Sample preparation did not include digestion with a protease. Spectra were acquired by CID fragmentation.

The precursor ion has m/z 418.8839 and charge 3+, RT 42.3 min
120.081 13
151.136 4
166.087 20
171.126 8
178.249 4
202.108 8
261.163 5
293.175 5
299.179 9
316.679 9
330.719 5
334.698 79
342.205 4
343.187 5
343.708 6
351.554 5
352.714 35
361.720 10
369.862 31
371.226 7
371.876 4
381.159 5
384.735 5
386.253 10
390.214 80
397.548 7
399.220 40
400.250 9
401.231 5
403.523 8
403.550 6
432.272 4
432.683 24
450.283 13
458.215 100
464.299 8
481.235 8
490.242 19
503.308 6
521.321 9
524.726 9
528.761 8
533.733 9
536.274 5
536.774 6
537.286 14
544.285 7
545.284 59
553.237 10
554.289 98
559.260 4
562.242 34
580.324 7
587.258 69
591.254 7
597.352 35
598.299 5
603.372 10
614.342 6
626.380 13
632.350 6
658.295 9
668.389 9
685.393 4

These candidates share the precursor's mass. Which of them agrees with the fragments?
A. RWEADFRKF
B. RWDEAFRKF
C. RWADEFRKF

Option: B; peptide: RWDEAFRKF.

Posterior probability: 0.99
Explained peaks:
immonium F: 120.081
y1: 166.087
y4++: 299.179
y5++: 334.698
b2: 343.187
y6-H2O++: 390.214
y6++: 399.220
y3-H2O: 432.272
y3: 450.283
b3: 458.215
b7++: 481.235
internal-AFRK: 503.308
b8-H2O++: 536.274
b8-NH3++: 536.774
b8++: 545.284
a4: 559.260
y4-NH3: 580.324
b4: 587.258
y4: 597.352
b5: 658.295
y5: 668.389